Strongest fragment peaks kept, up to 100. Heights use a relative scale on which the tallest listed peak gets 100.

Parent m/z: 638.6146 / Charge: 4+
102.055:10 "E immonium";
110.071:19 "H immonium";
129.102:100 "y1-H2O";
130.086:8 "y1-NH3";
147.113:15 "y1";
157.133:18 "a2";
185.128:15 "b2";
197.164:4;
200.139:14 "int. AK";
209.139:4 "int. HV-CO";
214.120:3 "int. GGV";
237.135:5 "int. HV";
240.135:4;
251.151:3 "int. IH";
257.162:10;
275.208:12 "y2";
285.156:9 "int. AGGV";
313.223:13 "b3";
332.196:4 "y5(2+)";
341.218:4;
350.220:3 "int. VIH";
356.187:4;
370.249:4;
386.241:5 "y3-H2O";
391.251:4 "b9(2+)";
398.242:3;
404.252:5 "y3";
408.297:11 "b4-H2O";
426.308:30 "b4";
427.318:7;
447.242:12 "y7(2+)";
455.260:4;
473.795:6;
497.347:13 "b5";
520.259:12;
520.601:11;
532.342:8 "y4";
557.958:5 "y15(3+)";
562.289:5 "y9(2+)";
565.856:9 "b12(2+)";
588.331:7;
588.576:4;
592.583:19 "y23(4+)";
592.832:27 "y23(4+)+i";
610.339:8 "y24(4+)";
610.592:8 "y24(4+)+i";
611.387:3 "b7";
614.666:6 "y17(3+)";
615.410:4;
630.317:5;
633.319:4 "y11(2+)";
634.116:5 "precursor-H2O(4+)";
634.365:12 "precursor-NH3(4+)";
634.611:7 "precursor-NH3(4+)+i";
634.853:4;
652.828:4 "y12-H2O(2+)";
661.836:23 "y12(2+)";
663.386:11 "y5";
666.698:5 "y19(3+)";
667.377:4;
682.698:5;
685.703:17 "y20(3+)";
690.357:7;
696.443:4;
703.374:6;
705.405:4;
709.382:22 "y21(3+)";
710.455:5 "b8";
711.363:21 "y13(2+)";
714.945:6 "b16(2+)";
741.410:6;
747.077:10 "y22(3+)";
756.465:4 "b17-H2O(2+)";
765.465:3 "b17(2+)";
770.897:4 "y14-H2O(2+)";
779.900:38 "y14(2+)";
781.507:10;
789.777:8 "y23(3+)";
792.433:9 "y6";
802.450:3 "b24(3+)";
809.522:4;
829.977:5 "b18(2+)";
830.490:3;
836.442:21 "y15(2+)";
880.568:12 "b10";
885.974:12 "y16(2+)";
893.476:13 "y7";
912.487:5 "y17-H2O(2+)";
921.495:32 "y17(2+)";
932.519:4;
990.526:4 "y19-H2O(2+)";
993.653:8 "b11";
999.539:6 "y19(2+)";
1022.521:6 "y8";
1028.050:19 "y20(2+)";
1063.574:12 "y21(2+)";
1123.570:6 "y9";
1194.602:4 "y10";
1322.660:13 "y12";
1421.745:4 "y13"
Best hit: LAKLAGGVAVIHVGAATETEMKEKK
How sure: 0.99
Modifications: none; Calculated monoisotopic mass: 2550.4203 Da; Error: +3.5 ppm; Matched intensity: 85%; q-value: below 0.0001; Protein: Chaperonin GroEL (groEL, B2UKV8); Protein positions: 368-392; Species: Akkermansia muciniphila; Measured neutral mass: 2550.429 Da

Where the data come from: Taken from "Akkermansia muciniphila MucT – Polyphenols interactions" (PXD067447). Derived from Akkermansia muciniphila ATCC BAA-835. enzyme=trypsin. Run on Orbitrap Exploris 480, fragmented with HCD.